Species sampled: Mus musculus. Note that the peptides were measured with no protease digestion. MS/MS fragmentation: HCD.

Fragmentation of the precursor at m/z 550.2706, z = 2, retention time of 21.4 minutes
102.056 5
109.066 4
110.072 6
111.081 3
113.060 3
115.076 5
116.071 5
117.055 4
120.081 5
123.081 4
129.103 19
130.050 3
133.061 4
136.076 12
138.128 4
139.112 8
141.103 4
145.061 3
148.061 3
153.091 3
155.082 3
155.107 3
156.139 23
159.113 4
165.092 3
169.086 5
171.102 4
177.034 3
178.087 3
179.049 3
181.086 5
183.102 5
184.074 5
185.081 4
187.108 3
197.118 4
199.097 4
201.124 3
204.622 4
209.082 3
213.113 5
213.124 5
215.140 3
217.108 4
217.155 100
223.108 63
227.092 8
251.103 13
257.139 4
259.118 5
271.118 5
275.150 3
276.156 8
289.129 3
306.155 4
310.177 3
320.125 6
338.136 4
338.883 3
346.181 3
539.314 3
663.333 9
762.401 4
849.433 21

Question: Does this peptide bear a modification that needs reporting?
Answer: No, nothing to report.

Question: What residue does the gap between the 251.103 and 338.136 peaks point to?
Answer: Gap 87.033: serine (S), residue mass 87.032.

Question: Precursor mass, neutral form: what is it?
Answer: (m/z − 1.00728) × 2 = 1098.527 Da.

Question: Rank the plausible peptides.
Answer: SYSVSNSVKE - very high, 99%

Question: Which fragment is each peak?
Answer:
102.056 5 imm. E
109.066 4 ?
110.072 6 ?
111.081 3 ?
113.060 3 ?
115.076 5 ?
116.071 5 ?
117.055 4 ?
120.081 5 ?
123.081 4 ?
129.103 19 ?
130.050 3 y1-H2O
133.061 4 ?
136.076 12 imm. Y
138.128 4 ?
139.112 8 ?
141.103 4 ?
145.061 3 ?
148.061 3 y1
153.091 3 ?
155.082 3 ?
155.107 3 ?
156.139 23 ?
159.113 4 ?
165.092 3 ?
169.086 5 ?
171.102 4 ?
177.034 3 ?
178.087 3 ?
179.049 3 ?
181.086 5 ?
183.102 5 ?
184.074 5 ?
185.081 4 ?
187.108 3 ?
197.118 4 ?
199.097 4 ?
201.124 3 ?
204.622 4 ?
209.082 3 ?
213.113 5 ?
213.124 5 ?
215.140 3 ?
217.108 4 ?
217.155 100 ?
223.108 63 a2
227.092 8 ?
251.103 13 b2
257.139 4 ?
259.118 5 ?
271.118 5 ?
275.150 3 ?
276.156 8 y2
289.129 3 ?
306.155 4 ?
310.177 3 ?
320.125 6 b3-H2O
338.136 4 b3
338.883 3 ?
346.181 3 ?
539.314 3 ?
663.333 9 y6
762.401 4 y7
849.433 21 y8

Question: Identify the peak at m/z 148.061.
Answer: m/z 148.061 is due to y1, that is, the last residue (E), charge 1+.

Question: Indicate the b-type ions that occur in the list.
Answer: b2 and b3.

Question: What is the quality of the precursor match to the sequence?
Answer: Referenced to the computed m/z of 550.2669, the error is +6.7 ppm.